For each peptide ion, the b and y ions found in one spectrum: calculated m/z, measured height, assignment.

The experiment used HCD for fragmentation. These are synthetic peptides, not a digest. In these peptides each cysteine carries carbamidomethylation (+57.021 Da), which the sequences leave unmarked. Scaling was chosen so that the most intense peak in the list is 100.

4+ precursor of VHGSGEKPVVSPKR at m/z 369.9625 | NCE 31
175.119 30 y1
200.637 19 y3(2+)
237.135 45 b2
244.153 13 y4(2+)
261.501 28 y7(3+)
293.687 5 y5(2+)
294.156 6 b3
303.214 13 y2
343.221 13 y6(2+)
366.221 2 y10(3+)
381.188 3 b4
391.748 72 y7(2+)
395.231 9 y11(3+)
396.704 20 b8(2+)
400.267 61 y3
414.238 11 y12(3+)
438.210 9 b5
446.238 17 b9(2+)
455.795 7 y8(2+)
459.925 18 y13(3+)
487.299 76 y4
495.772 2 b10(2+)
548.827 7 y10(2+)
567.252 14 b6
586.367 100 y5
620.854 6 y12(2+)
685.436 32 y6
695.347 8 b7
782.488 29 y7

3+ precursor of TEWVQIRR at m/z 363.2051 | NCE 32
166.114 1 y2(2+)
175.119 44 y1
222.656 2 y3(2+)
231.098 11 b2
286.685 13 y4(2+)
331.220 3 y2
336.219 45 y5(2+)
417.177 1 b3
429.259 100 y6(2+)
444.304 4 y3
493.780 25 y7(2+)
572.363 12 y4
671.431 6 y5

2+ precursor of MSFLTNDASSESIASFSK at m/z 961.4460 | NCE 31
147.113 20 y1
219.080 31 b2
234.145 37 y2
366.148 81 b3
381.213 31 y3
468.245 85 y4
479.232 14 b4
539.282 100 y5
580.280 10 b5
652.366 24 y6
739.398 50 y7
868.441 23 y8
955.473 55 y9
1042.505 93 y10
1113.542 72 y11
1228.569 55 y12
1342.612 72 y13
1443.660 99 y14
1556.744 24 y15

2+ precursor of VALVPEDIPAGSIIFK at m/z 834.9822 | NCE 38
147.113 9 y1
171.113 94 b2
284.197 100 b3
294.181 13 y2
383.265 3 b4
407.265 9 y3
520.349 3 y4
607.381 4 y5
664.403 7 y6
735.440 3 y7
832.493 53 y8
945.577 6 y9
1060.604 5 y10
1189.646 3 y11
1286.699 23 y12

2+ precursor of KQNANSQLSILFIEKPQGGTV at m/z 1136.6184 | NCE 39
257.161 10 b2
371.204 10 b3
442.241 7 b4
461.235 6 y5
558.288 100 y6
643.316 7 b6
686.383 29 y7
771.374 8 b7
815.426 8 y8
884.458 9 b8
971.490 7 b9
1072.571 9 y20(2+)
1075.578 5 y10
1084.575 8 b10

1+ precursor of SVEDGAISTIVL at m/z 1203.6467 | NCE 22
431.177 1 b4
532.334 3 y5
559.236 27 b6
645.418 11 y6
672.320 64 b7
759.352 28 b8
773.477 2 y8
860.400 37 b9
973.484 98 b10
1017.546 5 y10
1072.552 100 b11